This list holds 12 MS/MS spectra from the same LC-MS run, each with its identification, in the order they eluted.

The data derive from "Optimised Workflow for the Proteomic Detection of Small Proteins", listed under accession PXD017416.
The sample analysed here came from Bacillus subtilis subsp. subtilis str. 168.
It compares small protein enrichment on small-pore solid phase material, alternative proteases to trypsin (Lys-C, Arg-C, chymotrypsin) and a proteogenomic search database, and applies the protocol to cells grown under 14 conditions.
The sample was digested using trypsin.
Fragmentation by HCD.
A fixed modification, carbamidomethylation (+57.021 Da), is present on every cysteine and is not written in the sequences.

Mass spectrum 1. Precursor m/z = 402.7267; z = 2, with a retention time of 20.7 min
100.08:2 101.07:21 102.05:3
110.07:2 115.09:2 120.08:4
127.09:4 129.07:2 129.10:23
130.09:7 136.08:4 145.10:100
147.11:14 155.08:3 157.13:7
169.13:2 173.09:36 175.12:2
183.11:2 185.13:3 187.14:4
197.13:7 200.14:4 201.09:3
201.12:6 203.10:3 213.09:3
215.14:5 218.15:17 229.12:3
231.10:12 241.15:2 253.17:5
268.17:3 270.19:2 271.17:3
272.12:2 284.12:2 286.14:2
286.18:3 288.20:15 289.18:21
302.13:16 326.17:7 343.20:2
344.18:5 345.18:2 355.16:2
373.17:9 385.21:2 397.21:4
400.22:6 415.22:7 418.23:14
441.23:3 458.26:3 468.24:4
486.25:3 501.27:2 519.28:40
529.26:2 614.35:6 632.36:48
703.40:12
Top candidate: TALTEAAK
P(correct): 0.99
Peaks accounted for: a2+ = 145.10, y6+ = 632.36, y5+ = 519.28, b2+ = 173.09, y1-H2O+ = 129.10, y3+ = 289.18, y2+ = 218.15, internal TEA = 302.13, y1+ = 147.11, y4+ = 418.23, internal TE = 231.10, y7+ = 703.40, internal TEAA = 373.17, internal ALTE = 415.22, y1-NH3+ = 130.09, internal LT-H2O = 197.13, internal AL-CO = 157.13, internal LTE-H2O = 326.17, y6-H2O+ = 614.35, y4-H2O+ = 400.22, y2-NH3+ = 201.12, internal LT = 215.14, internal LTE = 344.18, internal LT-CO = 187.14, y2-H2O+ = 200.14, internal TE-CO = 203.10, y3-H2O+ = 271.17, b2-H2O+ = 155.08, internal EA = 201.09, imm(E) = 102.05, b3+ = 286.18, b3-H2O+ = 268.17, internal AL = 185.13, internal TE-H2O = 213.09, y7-H2O++ = 343.20, internal EAA = 272.12, y5-H2O+ = 501.27, internal TEA-H2O = 284.12

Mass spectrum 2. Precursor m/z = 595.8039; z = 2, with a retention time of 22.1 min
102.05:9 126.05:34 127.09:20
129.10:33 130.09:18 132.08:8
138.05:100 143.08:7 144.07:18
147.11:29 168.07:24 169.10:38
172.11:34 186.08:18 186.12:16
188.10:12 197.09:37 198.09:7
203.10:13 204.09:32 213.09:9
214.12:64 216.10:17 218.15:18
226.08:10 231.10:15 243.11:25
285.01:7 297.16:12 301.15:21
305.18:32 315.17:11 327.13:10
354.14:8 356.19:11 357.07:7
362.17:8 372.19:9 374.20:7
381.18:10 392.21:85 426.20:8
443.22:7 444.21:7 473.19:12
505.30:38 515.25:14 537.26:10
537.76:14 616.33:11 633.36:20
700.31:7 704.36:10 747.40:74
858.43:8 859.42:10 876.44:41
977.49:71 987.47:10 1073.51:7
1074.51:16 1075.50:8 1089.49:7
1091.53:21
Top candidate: VNTENQISSAK
P(correct): 0.99
Peaks accounted for: y4+ = 392.21, y7+ = 747.40, y9+ = 977.49, b2+ = 214.12, y8+ = 876.44, y5+ = 505.30, b2-NH3+ = 197.09, y1-H2O+ = 129.10, y3+ = 305.18, y1+ = 147.11, internal NQ = 243.11, y10+ = 1091.53, y6+ = 633.36, y1-NH3+ = 130.09, y2+ = 218.15, internal NT = 216.10, y10-NH3+ = 1074.51, a2+ = 186.12, internal TE = 231.10, y10-H2O++ iso1 = 537.76, internal TE-CO = 203.10, internal NT-CO = 188.10, b3-H2O+ = 297.16, internal TENQ = 473.19, internal NQI = 356.19, y6-NH3+ = 616.33, b3+ = 315.17, y10-H2O++ = 537.26, internal TE-H2O = 213.09, imm(E) = 102.05, b4-H2O+ = 426.20, y8-H2O+ = 858.43, y10-H2O+ = 1073.51, internal NQIS = 443.22, y7++ = 374.20, internal NT-H2O = 198.09, b4+ = 444.21

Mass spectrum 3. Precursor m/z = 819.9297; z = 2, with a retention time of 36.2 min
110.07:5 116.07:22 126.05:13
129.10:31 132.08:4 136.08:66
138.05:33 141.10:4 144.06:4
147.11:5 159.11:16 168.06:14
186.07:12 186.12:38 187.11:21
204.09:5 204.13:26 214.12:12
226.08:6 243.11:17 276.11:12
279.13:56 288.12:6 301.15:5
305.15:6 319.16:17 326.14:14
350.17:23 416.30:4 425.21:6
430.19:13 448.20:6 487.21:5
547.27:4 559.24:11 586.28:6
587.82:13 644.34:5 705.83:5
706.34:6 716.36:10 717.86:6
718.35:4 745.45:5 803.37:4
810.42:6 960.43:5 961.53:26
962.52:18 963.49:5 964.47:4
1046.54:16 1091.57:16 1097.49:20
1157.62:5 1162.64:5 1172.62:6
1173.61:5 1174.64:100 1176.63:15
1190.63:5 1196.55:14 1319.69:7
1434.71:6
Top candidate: TGEVTRVGYKVEDGK isolated at M+1
P(correct): 0.99
Peaks accounted for: imm(Y) = 136.08, y2-H2O+ = 186.12, y1-H2O+ = 129.10, y2+ = 204.13, y2-NH3+ = 187.11, y3+ = 319.16, b10+ = 1091.57, y4-H2O+ = 430.19, b12+ = 1319.69, parent-H2O++ = 810.42, b3+ = 288.12, y4+ = 448.20, b13+ = 1434.71, b13++ = 717.86, b11-NH3+ = 1173.61, b6+ = 644.34, a11+ = 1162.64, b9+ = 963.49, y3-H2O+ = 301.15, y1+ = 147.11, b11+ = 1190.63, y5+ = 547.27

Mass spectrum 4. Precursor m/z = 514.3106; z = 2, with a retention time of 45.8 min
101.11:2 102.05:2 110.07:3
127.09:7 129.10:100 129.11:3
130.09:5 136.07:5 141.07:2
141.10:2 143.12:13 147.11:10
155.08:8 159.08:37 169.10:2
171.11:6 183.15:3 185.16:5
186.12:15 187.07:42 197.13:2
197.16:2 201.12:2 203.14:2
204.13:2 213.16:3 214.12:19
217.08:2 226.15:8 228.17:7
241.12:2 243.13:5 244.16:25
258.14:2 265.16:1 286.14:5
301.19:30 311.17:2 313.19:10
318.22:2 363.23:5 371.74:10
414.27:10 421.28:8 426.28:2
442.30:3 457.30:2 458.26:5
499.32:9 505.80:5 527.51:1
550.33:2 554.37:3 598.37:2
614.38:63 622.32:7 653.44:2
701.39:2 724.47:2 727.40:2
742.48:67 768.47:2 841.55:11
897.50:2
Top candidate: DAVKVTLGPK
P(correct): 0.99
Peaks accounted for: y1-H2O+ = 129.10, y7+ = 742.48, y6+ = 614.38, b2+ = 187.07, a2+ = 159.08, y3+ = 301.19, y2+ = 244.16, internal AV-CO = 143.12, y8+ = 841.55, y7++ = 371.74, y4+ = 414.27, y1+ = 147.11, y2-H2O+ = 226.15, y8++ = 421.28, internal GP = 155.08, internal GP-CO = 127.09, internal VK = 228.17, internal AV = 171.11, parent-NH3++ = 505.80, y1-NH3+ = 130.09, b3+ = 286.14, y7-NH3++ = 363.23, internal KVTL = 442.30, internal VT = 201.12, y7-H2O+ = 724.47, imm(K) = 101.11, a3+ = 258.14

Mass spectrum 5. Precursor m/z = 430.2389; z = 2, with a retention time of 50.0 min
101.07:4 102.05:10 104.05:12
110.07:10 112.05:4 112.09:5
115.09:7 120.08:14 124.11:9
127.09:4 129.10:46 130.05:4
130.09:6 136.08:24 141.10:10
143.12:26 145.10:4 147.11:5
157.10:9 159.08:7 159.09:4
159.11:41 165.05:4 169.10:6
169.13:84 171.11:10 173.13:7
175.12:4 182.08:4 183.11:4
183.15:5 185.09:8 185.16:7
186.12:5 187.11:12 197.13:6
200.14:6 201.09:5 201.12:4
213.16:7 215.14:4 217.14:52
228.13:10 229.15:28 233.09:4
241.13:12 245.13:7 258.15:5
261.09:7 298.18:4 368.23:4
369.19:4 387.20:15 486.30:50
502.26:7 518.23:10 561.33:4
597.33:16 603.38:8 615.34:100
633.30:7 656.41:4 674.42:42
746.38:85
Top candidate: IMETRPL
P(correct): 0.90
Peaks accounted for: y5+ = 615.34, y6+ = 746.38, a2+ = 217.14, y4+ = 486.30, y2+ = 229.15, y5-H2O+ = 597.33, internal ETR = 387.20, imm(M) = 104.05, imm(E) = 102.05, internal METR = 518.23, b2+ = 245.13, imm(R-NH3) = 112.09, y3-NH3+ = 368.23, internal ETR-H2O = 369.19

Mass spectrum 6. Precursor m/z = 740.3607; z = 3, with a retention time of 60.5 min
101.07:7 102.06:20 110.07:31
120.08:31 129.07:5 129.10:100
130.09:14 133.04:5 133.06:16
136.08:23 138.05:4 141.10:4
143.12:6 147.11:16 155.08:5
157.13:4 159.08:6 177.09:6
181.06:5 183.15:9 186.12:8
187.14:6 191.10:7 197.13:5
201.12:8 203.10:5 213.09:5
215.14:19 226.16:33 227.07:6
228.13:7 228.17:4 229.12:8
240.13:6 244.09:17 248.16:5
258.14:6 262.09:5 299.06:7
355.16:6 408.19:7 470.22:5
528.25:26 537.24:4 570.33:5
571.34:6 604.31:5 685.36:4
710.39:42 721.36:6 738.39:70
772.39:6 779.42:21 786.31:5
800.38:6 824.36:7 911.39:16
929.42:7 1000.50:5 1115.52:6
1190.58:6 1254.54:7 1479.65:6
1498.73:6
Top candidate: RNQEPLPKEDVSTWECTK isolated at M+2
P(correct): 0.99
Peaks accounted for: y1-H2O+ = 129.10, b6+ = 738.39, a6+ = 710.39, b4+ = 528.25, imm(E) = 102.06, y7+ = 911.39, y1+ = 147.11, y1-NH3+ = 130.09, b3-H2O++ = 191.10, y3+ = 408.19, y6+ = 824.36, imm(Q) = 101.07, y10+ = 1254.54, b6-NH3+ = 721.36, internal QEP = 355.16, b10-NH3+ = 1190.58, b10++ = 604.31, internal PKED = 470.22, imm(C(cam)) = 133.04, y2+ = 248.16, y4+ = 537.24

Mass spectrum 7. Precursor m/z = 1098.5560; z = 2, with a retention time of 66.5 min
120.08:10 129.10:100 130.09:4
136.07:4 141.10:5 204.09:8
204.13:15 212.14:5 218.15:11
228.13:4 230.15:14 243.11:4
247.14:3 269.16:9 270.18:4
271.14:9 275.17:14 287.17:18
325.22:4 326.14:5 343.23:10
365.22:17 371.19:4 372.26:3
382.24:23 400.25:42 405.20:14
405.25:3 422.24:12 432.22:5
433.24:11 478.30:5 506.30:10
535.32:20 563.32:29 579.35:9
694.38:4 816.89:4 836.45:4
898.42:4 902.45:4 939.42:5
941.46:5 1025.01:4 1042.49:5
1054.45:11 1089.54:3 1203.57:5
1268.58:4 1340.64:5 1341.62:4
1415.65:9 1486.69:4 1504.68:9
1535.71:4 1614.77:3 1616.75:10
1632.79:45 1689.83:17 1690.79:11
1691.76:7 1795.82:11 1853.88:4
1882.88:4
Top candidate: GTKIYPGENVGRGGDDTLFAK isolated at M+1
P(correct): 0.90
Peaks accounted for: y1-H2O+ = 129.10, y16+ = 1632.79, b4+ = 400.25, b5+ = 563.32, b4-H2O+ = 382.24, a5+ = 535.32, b3+ = 287.17, y3+ = 365.22, internal TLFA = 433.24, y2+ = 218.15, imm(F) = 120.08, internal TKIY = 506.30, b16+ = 1616.75, internal TKI = 343.23, b3-H2O+ = 269.16, internal NVG = 271.14, y5+ = 579.35, y4+ = 478.30, internal TKI-H2O = 325.22, y16++ = 816.89, y6+ = 694.38, imm(Y) = 136.07, y1-NH3+ = 130.09, b20++ = 1025.01, a4+ = 372.26, y16-H2O+ = 1614.77, internal KIY = 405.25, parent-NH3++ = 1089.54

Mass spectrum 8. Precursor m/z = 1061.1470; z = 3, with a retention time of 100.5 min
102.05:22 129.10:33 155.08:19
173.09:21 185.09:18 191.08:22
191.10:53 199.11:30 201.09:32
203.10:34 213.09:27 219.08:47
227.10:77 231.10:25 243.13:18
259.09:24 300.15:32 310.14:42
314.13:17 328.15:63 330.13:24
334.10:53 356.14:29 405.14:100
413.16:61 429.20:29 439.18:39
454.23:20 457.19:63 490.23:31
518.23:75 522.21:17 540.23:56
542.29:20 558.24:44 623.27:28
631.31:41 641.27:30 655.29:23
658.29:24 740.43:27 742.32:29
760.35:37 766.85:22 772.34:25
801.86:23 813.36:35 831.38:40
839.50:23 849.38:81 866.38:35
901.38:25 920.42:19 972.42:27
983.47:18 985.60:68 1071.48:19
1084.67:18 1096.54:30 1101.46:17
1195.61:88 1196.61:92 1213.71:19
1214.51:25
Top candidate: M(+15.99)ADAILEAKQGEEEAEVAEETAPETETTTA isolated at M+1
P(correct): 0.90
Peaks accounted for: b4+ = 405.14, y8+ = 849.38, b5+ = 518.23, internal PETE = 457.19, internal PET = 328.15, b3+ = 334.10, y2+ = 191.10, b2+ = 219.08, internal PETET = 558.24, internal PET-H2O = 310.14, b6+ = 631.31, b8+ = 831.38, b7+ = 760.35, b16++ = 866.38, internal DAI = 300.15, a5+ = 490.23, internal EAEV = 429.20, internal EEA = 330.13, b15++ = 801.86, a2+ = 191.08, imm(E) = 102.05, y2-H2O+ = 173.09, b5-CH4SO+ = 454.23, b2-CH4SO+ = 155.08, y9+ = 920.42, b20-H2O++ = 1071.48

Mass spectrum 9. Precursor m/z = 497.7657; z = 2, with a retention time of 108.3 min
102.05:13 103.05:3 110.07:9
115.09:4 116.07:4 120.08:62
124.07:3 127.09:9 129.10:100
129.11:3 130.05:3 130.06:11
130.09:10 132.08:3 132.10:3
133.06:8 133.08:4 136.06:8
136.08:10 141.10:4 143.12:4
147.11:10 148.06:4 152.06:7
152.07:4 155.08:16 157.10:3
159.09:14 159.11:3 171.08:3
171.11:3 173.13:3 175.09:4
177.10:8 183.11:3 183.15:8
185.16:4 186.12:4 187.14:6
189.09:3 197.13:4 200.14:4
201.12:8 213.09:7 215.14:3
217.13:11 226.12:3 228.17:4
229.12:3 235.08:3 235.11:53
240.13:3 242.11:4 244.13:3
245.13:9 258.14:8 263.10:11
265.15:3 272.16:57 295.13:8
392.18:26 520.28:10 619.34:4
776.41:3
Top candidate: DFIVKPFE
P(correct): 0.85
Peaks accounted for: imm(F) = 120.08, a2+ = 235.11, y3+ = 392.18, imm(E) = 102.05, b2+ = 263.10, y4+ = 520.28, y2+ = 295.13, y5+ = 619.34, y1+ = 148.06, y1-H2O+ = 130.05

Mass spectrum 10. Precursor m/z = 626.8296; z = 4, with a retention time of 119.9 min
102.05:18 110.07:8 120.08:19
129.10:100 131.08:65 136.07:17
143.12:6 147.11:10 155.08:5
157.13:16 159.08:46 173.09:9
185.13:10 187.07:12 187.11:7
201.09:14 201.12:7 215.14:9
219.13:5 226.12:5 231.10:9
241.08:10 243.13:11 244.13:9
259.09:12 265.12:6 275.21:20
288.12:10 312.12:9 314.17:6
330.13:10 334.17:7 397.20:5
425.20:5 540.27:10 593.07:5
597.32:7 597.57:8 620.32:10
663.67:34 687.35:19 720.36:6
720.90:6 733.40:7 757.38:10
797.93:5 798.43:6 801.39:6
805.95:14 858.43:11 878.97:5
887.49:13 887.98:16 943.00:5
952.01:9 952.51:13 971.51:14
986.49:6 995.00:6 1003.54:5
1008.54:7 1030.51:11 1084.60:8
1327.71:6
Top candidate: SAEEALEYGLIDKILTHTEDKK isolated at M+1
P(correct): 0.99
Peaks accounted for: y1-H2O+ = 129.10, a2+ = 131.08, b2+ = 159.08, y2+ = 275.21, imm(E) = 102.05, imm(Y) = 136.07, y15++ iso1 = 887.98, y14++ = 805.95, y8+ = 971.51, y15++ = 887.49, y16++ iso1 = 952.51, y7+ = 858.43, internal AEE = 330.13, b3+ = 288.12, y5+ = 620.32, y1+ = 147.11, y6+ = 757.38, internal AEE-H2O = 312.12, y16++ = 952.01, y9+ = 1084.60, imm(H) = 110.07, internal YGL = 334.17, y17++ = 1008.54, y3-NH3++ = 187.11, y12++ = 720.90, internal EAL = 314.17, y11+ = 1327.71, y15-NH3++ = 878.97, y16-H2O++ = 943.00

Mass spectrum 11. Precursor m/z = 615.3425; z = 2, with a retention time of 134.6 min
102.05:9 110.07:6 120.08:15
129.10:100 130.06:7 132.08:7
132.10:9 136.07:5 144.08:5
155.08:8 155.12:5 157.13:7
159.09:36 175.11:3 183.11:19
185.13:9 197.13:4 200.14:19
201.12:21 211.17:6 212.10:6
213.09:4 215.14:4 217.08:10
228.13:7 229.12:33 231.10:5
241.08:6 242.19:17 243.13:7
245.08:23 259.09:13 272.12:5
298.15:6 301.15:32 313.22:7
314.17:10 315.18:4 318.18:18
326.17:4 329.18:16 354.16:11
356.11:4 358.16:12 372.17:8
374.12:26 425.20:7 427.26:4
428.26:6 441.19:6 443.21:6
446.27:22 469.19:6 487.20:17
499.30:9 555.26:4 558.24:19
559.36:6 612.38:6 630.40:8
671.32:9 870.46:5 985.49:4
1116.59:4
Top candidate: IDEELALKWL
P(correct): 0.99
Peaks accounted for: imm(W) = 159.09, b2+ = 229.12, internal DEE = 374.12, y3+ = 446.27, a2+ = 201.12, y2+ = 318.18, b4+ = 487.20, b3+ = 358.16, internal EEL-H2O = 354.16, internal ELA = 314.17, b6+ = 671.32, internal ALKW = 499.30, y1+ = 132.10, imm(E) = 102.05, internal EEL = 372.17, y5+ = 630.40, internal ALK = 313.22, y4+ = 559.36, b4-H2O+ = 469.19, y3-H2O+ = 428.26, internal EELA = 443.21, internal DEE-H2O = 356.11, y9+ = 1116.59, internal ELAL = 427.26

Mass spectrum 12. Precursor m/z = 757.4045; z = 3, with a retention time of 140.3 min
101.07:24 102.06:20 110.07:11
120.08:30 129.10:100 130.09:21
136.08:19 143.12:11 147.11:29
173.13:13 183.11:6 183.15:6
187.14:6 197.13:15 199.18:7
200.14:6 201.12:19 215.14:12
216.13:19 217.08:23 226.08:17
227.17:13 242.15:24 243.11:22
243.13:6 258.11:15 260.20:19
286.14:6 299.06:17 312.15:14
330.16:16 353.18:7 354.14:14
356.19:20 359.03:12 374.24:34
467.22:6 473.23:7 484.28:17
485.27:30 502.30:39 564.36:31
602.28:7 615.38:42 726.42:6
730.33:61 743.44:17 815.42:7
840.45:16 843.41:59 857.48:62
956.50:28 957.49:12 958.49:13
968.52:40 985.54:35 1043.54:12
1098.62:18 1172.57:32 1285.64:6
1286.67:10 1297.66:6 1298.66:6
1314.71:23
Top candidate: SKEGAEQIISEIQNQLQNLK
P(correct): 0.99
Peaks accounted for: y1-H2O+ = 129.10, y7+ = 857.48, b7+ = 730.33, b8+ = 843.41, y5+ = 615.38, y8-NH3+ = 968.52, y4+ = 502.30, y8+ = 985.54, y3+ = 374.24, b11+ = 1172.57, y4-NH3+ = 485.27, y1+ = 147.11, b9+ = 956.50, imm(Q) = 101.07, internal QI = 242.15, y11+ = 1314.71, internal SE = 217.08, internal QN = 243.11, y1-NH3+ = 130.09, internal IQN = 356.19, imm(E) = 102.06, internal IS = 201.12, b2+ = 216.13, y2+ = 260.20, y9+ = 1098.62, internal EQII = 484.28, y6+ = 743.44, y7-NH3+ = 840.45, internal ISE = 330.16, internal EQ = 258.11, internal ISE-H2O = 312.15, internal IS-CO = 173.13, internal II = 227.17, internal EI-CO = 215.14, b10+ = 1043.54, internal II-CO = 199.18, b6+ = 602.28, b5+ = 473.23, internal EI = 243.13, y11-NH3+ iso1 = 1298.66, y6-NH3+ = 726.42, y11-NH3+ = 1297.66, internal IS-H2O = 183.11